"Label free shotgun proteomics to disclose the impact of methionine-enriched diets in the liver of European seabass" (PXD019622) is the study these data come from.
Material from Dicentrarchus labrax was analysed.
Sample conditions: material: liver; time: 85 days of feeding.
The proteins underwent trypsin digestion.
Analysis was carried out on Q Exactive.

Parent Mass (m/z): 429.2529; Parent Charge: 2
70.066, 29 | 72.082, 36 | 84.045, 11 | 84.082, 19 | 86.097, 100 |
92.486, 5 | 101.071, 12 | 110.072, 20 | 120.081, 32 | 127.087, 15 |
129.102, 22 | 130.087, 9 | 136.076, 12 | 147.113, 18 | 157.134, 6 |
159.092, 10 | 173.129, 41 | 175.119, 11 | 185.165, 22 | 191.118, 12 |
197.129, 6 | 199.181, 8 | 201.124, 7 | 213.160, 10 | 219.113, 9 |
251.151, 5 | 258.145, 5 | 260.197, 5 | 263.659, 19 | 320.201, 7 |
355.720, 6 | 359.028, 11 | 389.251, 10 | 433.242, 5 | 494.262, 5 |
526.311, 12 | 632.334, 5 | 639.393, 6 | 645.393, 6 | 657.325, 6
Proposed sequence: FALHTLR
Probability: 99%
Molecular formula: C40H64N12O9; Mass error: -0.8 ppm; Matched intensity: 42%; Backbone bonds with an ion: 5 of 6; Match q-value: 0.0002; Order not shown by the fragments: T5-L6
Labelled peaks:
L/I immonium 86.097
H immonium 110.072
F immonium 120.081
y1 175.119
a2 191.118
b2 219.113
internal LH 251.151
y4++ 263.659
y5++ 320.201
y6++ 355.720
y3 389.251
y4 526.311
y5 639.393